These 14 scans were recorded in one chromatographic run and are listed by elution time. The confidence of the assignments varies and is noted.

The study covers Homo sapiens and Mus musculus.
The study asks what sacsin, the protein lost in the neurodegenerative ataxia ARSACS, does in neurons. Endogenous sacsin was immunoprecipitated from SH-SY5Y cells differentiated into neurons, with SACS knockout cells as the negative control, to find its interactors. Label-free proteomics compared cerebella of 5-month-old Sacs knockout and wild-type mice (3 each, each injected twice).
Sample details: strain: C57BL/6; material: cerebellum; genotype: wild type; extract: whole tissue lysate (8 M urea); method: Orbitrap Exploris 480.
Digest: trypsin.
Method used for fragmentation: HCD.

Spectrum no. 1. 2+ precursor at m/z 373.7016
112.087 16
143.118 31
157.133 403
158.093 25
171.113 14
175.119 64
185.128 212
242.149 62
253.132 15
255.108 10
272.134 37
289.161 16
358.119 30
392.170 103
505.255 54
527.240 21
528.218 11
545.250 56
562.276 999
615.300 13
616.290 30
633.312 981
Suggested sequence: IAGLCNR, probability 99%
Peak identities: Imm-R-NH3 112.087, internal-GL-CO 143.118, a_2 157.133, y_1-NH3 158.093, internal-GL 171.113, y_1 175.119, b_2 185.128, b_3 242.149, y_4++ 253.132, y_2-NH3 272.134, y_2 289.161, y_3 392.170, y_4 505.255, y_5-NH3 545.250, y_5 562.276, y_6-NH3 616.290, y_6 633.312

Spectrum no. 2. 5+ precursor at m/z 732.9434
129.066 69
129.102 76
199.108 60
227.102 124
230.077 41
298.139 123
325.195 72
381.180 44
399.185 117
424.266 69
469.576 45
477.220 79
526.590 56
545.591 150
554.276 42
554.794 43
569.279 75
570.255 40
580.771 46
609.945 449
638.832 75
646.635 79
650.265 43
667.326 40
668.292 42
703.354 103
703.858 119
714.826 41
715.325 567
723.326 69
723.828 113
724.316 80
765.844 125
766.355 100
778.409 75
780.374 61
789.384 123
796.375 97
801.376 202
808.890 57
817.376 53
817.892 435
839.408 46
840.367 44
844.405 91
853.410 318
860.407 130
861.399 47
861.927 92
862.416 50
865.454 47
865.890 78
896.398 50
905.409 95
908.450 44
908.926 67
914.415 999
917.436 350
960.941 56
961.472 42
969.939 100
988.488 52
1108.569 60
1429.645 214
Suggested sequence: APRVPQESKDPAEGN[+0.9840]GAQPEATPGDGDKPEETQEK, probability 95%
Peak identities: internal-GA 129.066, y_1-H2O 129.102, internal-TP 199.108, internal-PE 227.102, internal-GN[+0.9840]G 230.077, internal-PAE 298.139, b_3 325.195, internal-PEAT 399.185, b_4 424.266, y_13+++ 477.220, b_15+++ 526.590, b_16+++ 545.591, b_10++ 554.794, b_17+++ 569.279, internal-PGDGDK 570.255, y_10++ 580.771, y_17+++ 609.945, b_12++ 638.832, b_13++ 703.354, b_13++ 13C 703.858, y_13++ 715.325, y_14++ 765.844, b_7 778.409, b_15-H2O++ 780.374, b_15++ 789.384, y_15++ 801.376, b_16-H2O++ 808.890, b_16++ 817.892, b_17-H2O++ 844.405, b_17++ 853.410, y_7 860.407, b_8 865.454, y_16++ 865.890, y_17-H2O++ 905.409, b_18-H2O++ 908.450, b_18-NH3++ 908.926, y_17++ 914.415, b_18++ 917.436, y_18-NH3++ 969.939, y_8 988.488, b_10 1108.569, y_13 1429.645

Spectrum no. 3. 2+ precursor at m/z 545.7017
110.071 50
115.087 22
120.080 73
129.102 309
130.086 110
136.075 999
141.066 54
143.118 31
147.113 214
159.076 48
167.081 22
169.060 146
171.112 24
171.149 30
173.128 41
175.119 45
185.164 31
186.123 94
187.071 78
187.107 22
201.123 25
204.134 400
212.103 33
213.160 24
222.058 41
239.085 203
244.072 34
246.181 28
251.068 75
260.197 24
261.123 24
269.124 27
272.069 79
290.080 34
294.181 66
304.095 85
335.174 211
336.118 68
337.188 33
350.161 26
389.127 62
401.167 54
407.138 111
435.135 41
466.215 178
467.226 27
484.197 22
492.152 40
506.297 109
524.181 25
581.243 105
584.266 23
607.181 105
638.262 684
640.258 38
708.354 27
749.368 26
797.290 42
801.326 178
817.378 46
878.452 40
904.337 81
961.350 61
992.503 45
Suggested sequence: EGCYGDMMGK, probability 99%
Peak identities: y_1-H2O 129.102, y_1-NH3 130.086, Imm-Y 136.075, y_1 147.113, a_2 159.076, b_2-H2O 169.060, y_2-H2O 186.123, b_2 187.071, y_2-NH3 187.107, y_2 204.134, b_3-H2O 272.069, b_3 290.080, internal-GDM 304.095, y_3 335.174, internal-YGD 336.118, y_7++ 401.167, b_4-H2O 435.135, y_4 466.215, b_5-H2O 492.152, y_5 581.243, b_6-H2O 607.181, y_6 638.262, y_7 801.326, y_8 904.337, y_9 961.350

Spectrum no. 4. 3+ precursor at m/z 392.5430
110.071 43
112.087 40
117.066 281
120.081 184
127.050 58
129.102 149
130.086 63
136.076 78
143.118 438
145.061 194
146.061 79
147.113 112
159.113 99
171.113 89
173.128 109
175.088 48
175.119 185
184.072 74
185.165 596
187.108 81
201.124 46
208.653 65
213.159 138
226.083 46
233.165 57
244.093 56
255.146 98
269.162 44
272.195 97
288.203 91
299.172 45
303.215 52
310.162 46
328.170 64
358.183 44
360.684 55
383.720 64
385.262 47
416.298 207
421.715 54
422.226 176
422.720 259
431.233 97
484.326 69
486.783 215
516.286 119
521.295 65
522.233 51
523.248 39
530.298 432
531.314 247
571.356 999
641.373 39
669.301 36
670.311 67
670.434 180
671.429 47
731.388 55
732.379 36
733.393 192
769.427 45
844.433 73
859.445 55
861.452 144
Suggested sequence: GSGIQW[+15.9949]DLRK, probability 75%; or something else, probability 25%
Peak identities: Imm-R-NH3 112.087, a_2 117.066, b_2-H2O 127.050, y_1-H2O 129.102, y_1-NH3 130.086, b_2 145.061, y_1 147.113, b_3-H2O 184.072, y_3++ 208.653, internal-GIQ 299.172, y_2 303.215, y_3 416.298, y_6-H2O++ 422.226, y_6-NH3++ 422.720, y_6++ 431.233, y_8++ 516.286, y_5 733.393, y_6-NH3 844.433, y_6 861.452

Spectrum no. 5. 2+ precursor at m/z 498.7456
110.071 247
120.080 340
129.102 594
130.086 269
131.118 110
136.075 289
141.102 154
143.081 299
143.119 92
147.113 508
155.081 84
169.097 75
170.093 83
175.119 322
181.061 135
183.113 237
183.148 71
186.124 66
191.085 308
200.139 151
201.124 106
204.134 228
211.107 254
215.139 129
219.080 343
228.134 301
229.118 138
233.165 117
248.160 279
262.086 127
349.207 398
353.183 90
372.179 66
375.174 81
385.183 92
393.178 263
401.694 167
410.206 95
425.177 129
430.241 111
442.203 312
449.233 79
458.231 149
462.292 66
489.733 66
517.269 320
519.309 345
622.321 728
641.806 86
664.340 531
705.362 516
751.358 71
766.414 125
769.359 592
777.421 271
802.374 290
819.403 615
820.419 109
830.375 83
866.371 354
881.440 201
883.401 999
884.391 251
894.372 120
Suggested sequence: INM[+15.9949]CGLTTK, probability 99%
Peak identities: y_1-H2O 129.102, y_1-NH3 130.086, y_1 147.113, a_2 200.139, b_2-NH3 211.107, b_2 228.134, y_2 248.160, y_3 349.207, y_7-CH4SO++ 353.183, b_3 375.174, y_7++ 385.183, y_8-CH4SO++ 410.206, y_8++ 442.203, y_4 462.292, y_5 519.309, y_6 622.321, y_7-CH4SO 705.362, y_7 769.359, y_8-CH4SO 819.403, y_8-NH3 866.371, y_8 883.401

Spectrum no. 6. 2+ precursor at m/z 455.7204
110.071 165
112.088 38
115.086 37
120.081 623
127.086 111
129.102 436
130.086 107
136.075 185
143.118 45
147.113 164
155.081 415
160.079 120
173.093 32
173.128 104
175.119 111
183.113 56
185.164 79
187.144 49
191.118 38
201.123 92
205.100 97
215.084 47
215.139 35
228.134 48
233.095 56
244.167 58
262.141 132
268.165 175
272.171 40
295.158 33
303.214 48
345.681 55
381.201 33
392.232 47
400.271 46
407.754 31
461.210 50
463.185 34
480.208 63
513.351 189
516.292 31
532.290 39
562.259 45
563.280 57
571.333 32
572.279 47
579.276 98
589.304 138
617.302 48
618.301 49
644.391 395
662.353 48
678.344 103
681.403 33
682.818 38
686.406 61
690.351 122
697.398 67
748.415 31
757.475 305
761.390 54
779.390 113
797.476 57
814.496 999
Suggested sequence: MTVVW[+31.9898]DK, probability 90%
Peak identities: y_1-H2O 129.102, y_1-NH3 130.086, y_1 147.113, a_2 205.100, b_2-H2O 215.084, b_2 233.095, y_2 262.141, y_3-NH3 463.185, y_3 480.208, y_4 579.276, y_5 678.344, y_6 779.390

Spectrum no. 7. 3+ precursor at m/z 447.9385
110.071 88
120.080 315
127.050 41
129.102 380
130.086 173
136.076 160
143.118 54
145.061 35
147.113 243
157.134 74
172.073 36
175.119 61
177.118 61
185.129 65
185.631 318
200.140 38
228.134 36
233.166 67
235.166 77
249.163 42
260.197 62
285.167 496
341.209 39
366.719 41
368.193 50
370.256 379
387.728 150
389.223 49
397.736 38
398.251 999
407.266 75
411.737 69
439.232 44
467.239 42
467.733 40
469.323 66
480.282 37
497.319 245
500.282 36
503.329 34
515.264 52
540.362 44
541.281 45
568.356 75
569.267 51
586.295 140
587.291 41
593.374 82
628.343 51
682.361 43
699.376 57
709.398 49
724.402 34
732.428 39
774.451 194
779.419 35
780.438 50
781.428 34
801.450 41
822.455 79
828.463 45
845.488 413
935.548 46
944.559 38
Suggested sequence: RQIVAGT[-18.0106]NLFIK, probability 85%; or something else, probability 15%
Peak identities: Imm-F 120.080, y_1-H2O 129.102, y_1-NH3 130.086, y_1 147.113, internal-NL-CO 200.140, internal-NL 228.134, b_4++ 249.163, y_2 260.197, b_2 285.167, internal-GT[-18.0106]NL 368.193, a_3 370.256, y_7++ 387.728, b_3 398.251, y_3 407.266, b_8++ 411.737, a_4 469.323, b_4 497.319, a_5 540.362, b_5 568.356, y_7 774.451, b_8 822.455, y_8-NH3 828.463, y_8 845.488, b_9 935.548, y_9 944.559

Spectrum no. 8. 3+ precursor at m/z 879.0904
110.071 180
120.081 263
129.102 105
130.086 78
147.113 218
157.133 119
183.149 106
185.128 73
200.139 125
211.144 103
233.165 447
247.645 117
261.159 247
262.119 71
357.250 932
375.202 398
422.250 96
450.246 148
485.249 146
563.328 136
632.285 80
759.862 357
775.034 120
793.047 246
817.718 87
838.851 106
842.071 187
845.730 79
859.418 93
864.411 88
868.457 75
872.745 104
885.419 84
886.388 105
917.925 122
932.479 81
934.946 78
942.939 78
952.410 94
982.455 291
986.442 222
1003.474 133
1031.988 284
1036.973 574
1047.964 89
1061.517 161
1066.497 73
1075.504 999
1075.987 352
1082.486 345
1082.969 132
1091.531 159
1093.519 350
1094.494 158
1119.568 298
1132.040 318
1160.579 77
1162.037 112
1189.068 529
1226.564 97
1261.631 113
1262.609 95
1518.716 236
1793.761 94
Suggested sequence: ALGAHLTSICTPEEQDFVNDRYR, probability 90%
Peak identities: Imm-H 110.071, Imm-F 120.081, a_2 157.133, b_2 185.128, y_3++ 247.645, a_5 422.250, b_5 450.246, y_7++ 485.249, b_6 563.328, y_21+++ 817.718, y_14++ 886.388, y_15++ 942.939, y_16++ 986.442, y_17++ 1036.973, y_8-H2O 1066.497, y_18++ 1093.519, y_19++ 1162.037

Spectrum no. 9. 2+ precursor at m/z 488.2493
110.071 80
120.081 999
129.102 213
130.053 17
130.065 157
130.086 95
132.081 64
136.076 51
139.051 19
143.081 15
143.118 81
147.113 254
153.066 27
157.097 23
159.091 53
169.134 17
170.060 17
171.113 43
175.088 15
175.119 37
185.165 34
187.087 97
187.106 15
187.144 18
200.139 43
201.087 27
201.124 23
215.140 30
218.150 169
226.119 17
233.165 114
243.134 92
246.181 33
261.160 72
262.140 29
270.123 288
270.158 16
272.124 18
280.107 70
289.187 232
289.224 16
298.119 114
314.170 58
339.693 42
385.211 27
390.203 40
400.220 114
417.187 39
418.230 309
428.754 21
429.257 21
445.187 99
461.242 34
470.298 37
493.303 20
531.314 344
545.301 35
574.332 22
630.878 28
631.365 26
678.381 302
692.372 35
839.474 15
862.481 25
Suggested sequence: [-18.0106]-EWFLEAAK, probability 75%; or something else, probability 25%
Peak identities: Imm-F 120.081, y_1-H2O 129.102, y_1-NH3 130.086, internal-AA 143.081, y_1 147.113, Imm-W 159.091, y_2-H2O 200.139, internal-EA 201.087, y_2-NH3 201.124, internal-LE-CO 215.140, y_2 218.150, internal-FL-CO 233.165, internal-LE 243.134, internal-FL 261.160, a_2 270.123, internal-EAA 272.124, b_2-H2O 280.107, y_3 289.187, b_2 298.119, internal-LEA 314.170, y_6++ 339.693, internal-LEAA 385.211, internal-FLE 390.203, y_4-H2O 400.220, y_4 418.230, b_3 445.187, internal-FLEA 461.242, y_5 531.314, y_6 678.381

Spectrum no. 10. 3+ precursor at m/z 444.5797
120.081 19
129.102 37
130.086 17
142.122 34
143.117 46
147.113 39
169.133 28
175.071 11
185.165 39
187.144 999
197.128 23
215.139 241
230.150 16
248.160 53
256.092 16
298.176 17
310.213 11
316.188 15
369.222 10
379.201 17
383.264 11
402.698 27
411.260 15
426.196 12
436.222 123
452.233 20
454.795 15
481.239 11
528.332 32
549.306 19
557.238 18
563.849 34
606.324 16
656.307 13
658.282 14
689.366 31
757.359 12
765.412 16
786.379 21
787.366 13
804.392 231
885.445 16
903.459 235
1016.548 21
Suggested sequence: TLTIVDT[-18.0106]GIGMTK, probability 40%; or TLTLVDT[-18.0106]GIGMTK, probability 40%; or something else, probability 20%
The I/L forms fit the peaks equally well.
Peak identities, taking the likeliest candidate: y_1-H2O 129.102, y_1-NH3 130.086, y_1 147.113, a_2 187.144, b_2-H2O 197.128, b_2 215.139, y_2-H2O 230.150, y_2 248.160, internal-DT[-18.0106]G 256.092, b_3-H2O 298.176, b_3 316.188, y_3 379.201, y_8++ 402.698, b_4-H2O 411.260, y_4 436.222, y_9++ 452.233, y_5 549.306, y_6 606.324, y_7 689.366, b_8-H2O 765.412, y_8-H2O 786.379, y_8-NH3 787.366, y_8 804.392, y_9-H2O 885.445, y_9 903.459, y_10 1016.548

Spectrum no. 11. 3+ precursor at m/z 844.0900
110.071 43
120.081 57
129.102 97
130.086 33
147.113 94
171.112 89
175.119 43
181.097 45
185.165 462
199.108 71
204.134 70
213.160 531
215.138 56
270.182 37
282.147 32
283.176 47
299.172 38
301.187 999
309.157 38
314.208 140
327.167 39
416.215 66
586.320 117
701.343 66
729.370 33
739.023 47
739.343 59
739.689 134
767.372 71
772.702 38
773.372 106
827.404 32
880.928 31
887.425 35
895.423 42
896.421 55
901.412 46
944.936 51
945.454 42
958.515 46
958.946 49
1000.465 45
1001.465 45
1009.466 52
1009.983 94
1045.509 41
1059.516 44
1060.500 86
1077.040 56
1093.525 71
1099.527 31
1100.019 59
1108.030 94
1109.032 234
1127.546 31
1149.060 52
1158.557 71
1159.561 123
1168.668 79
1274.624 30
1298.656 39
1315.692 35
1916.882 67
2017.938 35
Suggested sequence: VLTPTQVM[+31.9898]NRPSSISWDGLDPGK, probability 75%; or VLTPTQVMNRPSSISW[+31.9898]DGLDPGK, probability 10%; or something else, probability 15%
The peaks do not settle the modification site.
Peak identities, taking the likeliest candidate: y_1-H2O 129.102, y_1-NH3 130.086, y_1 147.113, internal-GL 171.112, internal-TP-H2O 181.097, a_2 185.165, internal-TP 199.108, y_2 204.134, b_2 213.160, internal-LT 215.138, y_3-H2O 283.176, y_3 301.187, internal-PTQ-H2O 309.157, b_3 314.208, internal-PTQ 327.167, y_4 416.215, y_6 586.320, y_7 701.343, y_20+++ 739.689, y_21+++ 773.372, y_8 887.425, y_16++ 896.421, y_18-NH3++ 1001.465, y_18++ 1009.983, y_19++ 1060.500, y_20-H2O++ 1100.019, y_20++ 1109.032, y_21++ 1159.561

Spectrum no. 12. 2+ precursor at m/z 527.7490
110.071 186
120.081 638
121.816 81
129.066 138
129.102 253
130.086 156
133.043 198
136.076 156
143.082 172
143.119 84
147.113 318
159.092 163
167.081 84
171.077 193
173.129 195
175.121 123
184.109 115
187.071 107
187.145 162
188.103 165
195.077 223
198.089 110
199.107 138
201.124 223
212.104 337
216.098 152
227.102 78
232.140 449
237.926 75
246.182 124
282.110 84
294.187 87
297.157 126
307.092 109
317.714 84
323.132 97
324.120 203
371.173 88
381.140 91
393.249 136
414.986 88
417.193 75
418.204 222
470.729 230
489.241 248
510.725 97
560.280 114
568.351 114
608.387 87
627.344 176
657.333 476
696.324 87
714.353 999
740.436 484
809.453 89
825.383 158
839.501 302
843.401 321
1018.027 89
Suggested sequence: NPEGPAAADGR, probability 99%
Peak identities: y_1 175.121, a_2 184.109, b_2-NH3 195.077, b_2 212.104, y_2 232.140, internal-GPAA 297.157, b_3-H2O 323.132, b_3-NH3 324.120, b_4-NH3 381.140, y_4 418.204, y_10++ 470.729, y_5 489.241, y_6 560.280, y_7 657.333, y_8 714.353, y_9-H2O 825.383, y_9 843.401

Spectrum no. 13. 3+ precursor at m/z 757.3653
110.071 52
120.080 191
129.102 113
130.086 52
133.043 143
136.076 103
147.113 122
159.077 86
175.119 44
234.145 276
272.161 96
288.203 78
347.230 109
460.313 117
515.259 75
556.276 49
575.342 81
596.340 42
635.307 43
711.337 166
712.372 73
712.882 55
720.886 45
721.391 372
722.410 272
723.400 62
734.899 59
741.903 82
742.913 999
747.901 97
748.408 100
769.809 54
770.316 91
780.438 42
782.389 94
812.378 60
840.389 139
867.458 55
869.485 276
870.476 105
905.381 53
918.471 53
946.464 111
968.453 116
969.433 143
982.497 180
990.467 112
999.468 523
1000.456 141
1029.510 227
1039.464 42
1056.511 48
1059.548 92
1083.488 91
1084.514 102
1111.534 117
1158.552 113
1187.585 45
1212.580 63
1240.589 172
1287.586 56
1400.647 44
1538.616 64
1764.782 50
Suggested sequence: TGIPRAPSSDEEC[+57.0215]FFDLLSK as its M+1 isotope, probability 99%
Peak identities: Imm-F 120.080, y_1-H2O 129.102, y_1-NH3 130.086, Imm-C(cam) 133.043, y_1 147.113, b_2 159.077, y_2 234.145, b_3 272.161, y_3 347.230, y_4 460.313, y_8++ 515.259, b_11++ 556.276, y_5 575.342, y_6 722.410, b_8 780.438, y_7 869.485, b_10 982.497, y_17-H2O++ 990.467, y_17++ 999.468, y_8 1029.510, y_19++ 1084.514, b_11 1111.534, y_9 1158.552, a_12 1212.580, b_12 1240.589, y_10 1287.586

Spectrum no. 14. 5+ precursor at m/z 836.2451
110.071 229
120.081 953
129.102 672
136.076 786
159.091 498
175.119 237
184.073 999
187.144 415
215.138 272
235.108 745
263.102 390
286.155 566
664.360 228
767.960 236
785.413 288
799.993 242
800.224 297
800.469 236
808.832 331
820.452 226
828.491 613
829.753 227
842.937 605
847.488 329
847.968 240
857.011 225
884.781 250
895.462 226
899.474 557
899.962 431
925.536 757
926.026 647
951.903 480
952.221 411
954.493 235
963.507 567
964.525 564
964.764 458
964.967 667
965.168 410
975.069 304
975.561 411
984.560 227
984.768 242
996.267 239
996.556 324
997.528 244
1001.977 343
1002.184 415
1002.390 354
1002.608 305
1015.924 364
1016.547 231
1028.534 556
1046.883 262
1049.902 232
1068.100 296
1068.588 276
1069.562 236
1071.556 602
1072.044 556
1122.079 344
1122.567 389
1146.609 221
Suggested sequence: VWVPM[+15.9949]KPYYTQVYQEIWVGVGLMSLIVYKIRSADK as its M+1 isotope, probability 40%; or VWVPMKP[+15.9949]YYTQVYQEIWVGVGLMSLIVYKIRSADK as its M+1 isotope, probability 5%; or VWVP[+15.9949]MKPYYTQVYQEIWVGVGLMSLIVYKIRSADK as its M+1 isotope, probability 5%; or something else, probability 50%
The peaks do not settle the modification site.
Peak identities, taking the likeliest candidate: y_1-H2O 129.102, Imm-Y 136.076, Imm-W 159.091, b_2 286.155, y_7-NH3 800.469, y_15++ 847.488, y_17++ 925.536, b_15++ 964.967, y_18++ 975.069, y_19++ 1068.100